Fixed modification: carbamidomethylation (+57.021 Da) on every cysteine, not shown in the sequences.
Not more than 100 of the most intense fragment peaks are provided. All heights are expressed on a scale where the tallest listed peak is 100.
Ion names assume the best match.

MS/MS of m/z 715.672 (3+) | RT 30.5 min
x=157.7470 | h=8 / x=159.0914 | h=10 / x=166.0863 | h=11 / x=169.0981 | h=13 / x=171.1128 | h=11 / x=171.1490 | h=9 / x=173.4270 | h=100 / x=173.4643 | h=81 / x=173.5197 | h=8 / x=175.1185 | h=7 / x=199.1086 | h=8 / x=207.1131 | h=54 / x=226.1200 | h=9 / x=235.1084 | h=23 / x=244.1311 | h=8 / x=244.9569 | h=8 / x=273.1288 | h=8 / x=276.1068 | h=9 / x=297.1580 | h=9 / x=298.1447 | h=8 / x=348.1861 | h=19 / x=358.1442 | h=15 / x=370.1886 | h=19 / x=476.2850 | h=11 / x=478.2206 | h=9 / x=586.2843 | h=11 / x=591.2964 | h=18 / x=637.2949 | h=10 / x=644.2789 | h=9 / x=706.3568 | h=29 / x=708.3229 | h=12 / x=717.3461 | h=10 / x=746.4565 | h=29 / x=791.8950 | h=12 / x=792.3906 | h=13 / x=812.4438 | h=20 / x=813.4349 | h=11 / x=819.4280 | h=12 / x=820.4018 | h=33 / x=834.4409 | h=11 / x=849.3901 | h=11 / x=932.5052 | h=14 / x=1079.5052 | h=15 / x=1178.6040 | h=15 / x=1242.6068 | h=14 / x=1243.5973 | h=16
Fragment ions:
207.1131,a2
820.4018,y14++
235.1084,b2
348.1861,y3
1178.6040,y10-CH4SO
932.5052,y8
1242.6068,y10
792.3906,y13++ isotope
791.8950,y13++
819.4280,y7
476.2850,y4
166.0863,y3-NH3++
159.0914,Imm-W
Suggested sequence: YADGVGPGWYM[Oxidation]LIDDKNSK - probable
Modifications: oxidation on M11 | Formula: C96H141N23O31S | Share of listed intensity explained: 30% | Backbone bonds with an ion: 8 of 18 | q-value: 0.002 | Source protein: glycerophosphodiester phosphodiesterase (glpQ, D5REY0) | Location: 267-285 | Taxon: Fusobacterium nucleatum

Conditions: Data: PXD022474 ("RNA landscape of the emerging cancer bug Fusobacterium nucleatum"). Sample organism: Fusobacterium nucleatum subsp. nucleatum ATCC 23726. Proteins alkylated, acetone precipitated and trypsin digested; peptides desalted and analysed by nano LC-MS/MS on an Orbitrap Fusion with PicoView ion source. Recorded for this sample: strain: ATCC 23726. The enzyme used for digestion was trypsin. Fragmentation by HCD; spectra measured on Orbitrap Fusion.